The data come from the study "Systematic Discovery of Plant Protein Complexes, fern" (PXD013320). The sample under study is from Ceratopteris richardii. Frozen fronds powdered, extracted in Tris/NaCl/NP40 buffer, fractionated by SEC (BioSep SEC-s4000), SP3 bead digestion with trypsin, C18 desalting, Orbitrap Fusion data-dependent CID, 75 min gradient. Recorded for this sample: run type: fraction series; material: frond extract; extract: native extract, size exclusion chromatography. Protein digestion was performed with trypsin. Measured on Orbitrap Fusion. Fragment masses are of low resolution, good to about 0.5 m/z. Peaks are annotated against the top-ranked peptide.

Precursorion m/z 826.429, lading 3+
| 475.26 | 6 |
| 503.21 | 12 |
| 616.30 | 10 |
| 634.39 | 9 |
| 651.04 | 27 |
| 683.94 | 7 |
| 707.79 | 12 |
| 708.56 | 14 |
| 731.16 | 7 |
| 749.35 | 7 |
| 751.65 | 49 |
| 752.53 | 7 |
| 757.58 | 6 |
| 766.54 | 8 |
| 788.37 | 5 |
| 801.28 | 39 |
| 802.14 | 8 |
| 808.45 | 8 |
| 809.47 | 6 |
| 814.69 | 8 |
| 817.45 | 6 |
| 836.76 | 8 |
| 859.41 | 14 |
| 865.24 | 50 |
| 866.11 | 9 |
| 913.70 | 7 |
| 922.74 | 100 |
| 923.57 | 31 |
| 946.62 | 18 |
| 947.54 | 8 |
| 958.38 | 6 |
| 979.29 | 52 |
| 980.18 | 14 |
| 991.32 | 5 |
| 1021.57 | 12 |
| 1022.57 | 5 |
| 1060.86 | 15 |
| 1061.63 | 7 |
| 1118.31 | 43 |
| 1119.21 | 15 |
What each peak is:
| m/z | ion |
|---|---|
| 946.62 | y10 |
| 651.04 | y13++ +PTR |
| 751.65 | y15++ +SN |
| 801.28 | y16++ +V |
| 836.76 | y17++ +A |
| 865.24 | y18++ +G |
| 922.74 | y19++ +D |
| 979.29 | y20++ +L |
| 1060.86 | y21++ +Y |
| 1118.31 | y22++ +D |
| 634.39 | b5 |
| 749.35 | b6 +D |
| 766.54 | b14++ |
| 503.21 | b4-H2O |
| 616.30 | b5-H2O |
| 788.37 | b7-H2O |
| 859.41 | b8-H2O |
| 958.38 | b9-H2O |
| 707.79 | y14++ or y21+++ |
| 947.54 | y10 M+1 |
Top hit: ELDYLDGAVSNPTRPFAAIVGGSK
ID confidence: 99%
Not ruled out: -
PTMs: none | Chemical formula: C110H173N29O36 | Theoretical neutral mass: 2476.2598 Da | Explained intensity: 73% | From protein: Phosphoglycerate kinase (KP509_10G078900, A0A8T2TYZ2) | Location: 273-296 | Protein's organism: Ceratopteris richardii | Order not shown by the fragments: E1-L2, S10-N11, P12-R14, P15-K24